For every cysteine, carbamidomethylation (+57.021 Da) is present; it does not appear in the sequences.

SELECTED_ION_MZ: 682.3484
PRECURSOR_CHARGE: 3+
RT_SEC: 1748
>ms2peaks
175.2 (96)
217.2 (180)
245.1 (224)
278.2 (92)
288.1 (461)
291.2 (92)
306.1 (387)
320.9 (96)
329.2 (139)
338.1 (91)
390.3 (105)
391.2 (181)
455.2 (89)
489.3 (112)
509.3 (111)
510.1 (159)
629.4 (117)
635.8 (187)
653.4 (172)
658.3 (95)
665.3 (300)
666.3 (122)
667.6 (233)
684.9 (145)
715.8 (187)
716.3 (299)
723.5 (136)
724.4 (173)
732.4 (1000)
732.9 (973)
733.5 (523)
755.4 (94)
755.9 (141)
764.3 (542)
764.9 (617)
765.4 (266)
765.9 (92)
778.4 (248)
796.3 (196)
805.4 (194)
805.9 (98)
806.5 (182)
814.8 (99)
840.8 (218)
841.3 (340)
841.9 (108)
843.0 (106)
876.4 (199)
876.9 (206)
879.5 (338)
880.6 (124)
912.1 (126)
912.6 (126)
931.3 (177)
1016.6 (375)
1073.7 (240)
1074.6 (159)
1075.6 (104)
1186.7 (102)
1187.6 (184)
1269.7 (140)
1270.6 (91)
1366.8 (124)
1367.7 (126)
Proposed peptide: SSMIVPPM[Oxidation]IGHTIGVYNGR (prob. 99%)
Calculated mass: 2044.0234 Da
Bonds covered: 13 of 18
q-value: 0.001
Protein: Small ribosomal subunit protein uS19c (rps19, P59776)
Location: 37-55
Taxon: Chlamydomonas reinhardtii
Stretches of unproven order: S2-M3, I4-V5, G14-V15, Y16-G18
Interpreted peaks:
| m/z | ion |
|---|---|
| 175.2 | y1 |
| 509.3 | y4 |
| 665.3 | y6 |
| 778.4 | y7 |
| 879.5 | y8 |
| 1016.6 | y9 |
| 1073.7 | y10 |
| 1186.7 | y11 |
| 667.6 | y12++ |
| 715.8 | y13++ |
| 764.3 | y14++ |
| 510.1 | y14+++ |
| 653.4 | y18+++ |
| 306.1 | b3 |
| 329.2 | y3-NH3 |
| 755.4 | y14-H2O++ |
| 288.1 | b3-H2O |
| 278.2 | a3 |
| 391.2 | a4 |
| 841.3 | b8-H2O or b16-H2O++ |
| 666.3 | y6 iso1 |
| 880.6 | y8 iso1 |
| 1074.6 | y10 iso1 |

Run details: The sample comes from Chlamydomonas reinhardtii. The sample: material: cells; genotype: expressing Venus-3xFLAG-tagged chloroplast protein; treatment: anti-FLAG affinity purification; medium: TP medium, air bubbling, 150 umol photons m-2 s-1 light; extract: FLAG pull-down eluate, in-gel tryptic digest. Digestion was done with trypsin. For these measurements the instrument was Orbitrap Fusion Lumos. Fragments were measured at unit resolution, so match them within 0.5 m/z.